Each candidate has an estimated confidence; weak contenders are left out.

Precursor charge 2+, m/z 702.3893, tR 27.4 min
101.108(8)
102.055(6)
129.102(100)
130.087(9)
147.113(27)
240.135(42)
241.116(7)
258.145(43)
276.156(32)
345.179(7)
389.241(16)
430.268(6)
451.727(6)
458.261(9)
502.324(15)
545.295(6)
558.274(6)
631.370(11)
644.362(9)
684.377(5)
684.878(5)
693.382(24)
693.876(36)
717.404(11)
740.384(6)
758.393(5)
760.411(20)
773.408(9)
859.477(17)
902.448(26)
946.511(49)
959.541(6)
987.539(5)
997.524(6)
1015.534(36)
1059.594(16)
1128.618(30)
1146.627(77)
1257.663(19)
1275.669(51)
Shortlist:
1. KESLSVEELIEK (very strong)
Modified residues: none
Formula: C61H106N14O23
Theoretical neutral mass: 1402.7555 Da
Mass error: +6.1 ppm
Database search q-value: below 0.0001
Source protein: Threonine--tRNA ligase (thrS, Q6M057)
Protein positions: 585-596
Taxon: Methanococcus maripaludis
Precursor neutral mass: 1402.764 Da
Order not shown by the fragments: none
Annotated peaks: 101.108 a1; 102.055 E immonium; 129.102 y1-H2O; 130.087 y1-NH3; 147.113 y1; 240.135 b2-H2O; 241.116 b2-NH3; 258.145 b2; 276.156 y2; 345.179 b3; 389.241 y3; 430.268 a4; 451.727 b8^2; 458.261 b4; 502.324 y4; 545.295 b5; 631.370 y5; 644.362 b6; 693.382 p-H2O^2; 693.876 p-NH3^2; 760.411 y6; 773.408 b7; 859.477 y7; 902.448 b8; 946.511 y8; 987.539 a9; 997.524 b9-H2O; 1015.534 b9; 1059.594 y9; 1128.618 b10; 1146.627 y10; 1257.663 b11; 1275.669 y11

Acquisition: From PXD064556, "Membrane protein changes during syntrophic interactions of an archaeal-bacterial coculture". Species listed for the study: Nitratidesulfovibrio vulgaris str. Hildenborough and Methanococcus maripaludis S2. Sample conditions: treatment: monoculture; material: whole cells; medium: CCMA medium, anaerobic, 37 °C; time: stationary phase. The peptides result from digestion with trypsin. These are HCD spectra acquired on Orbitrap Exploris 480.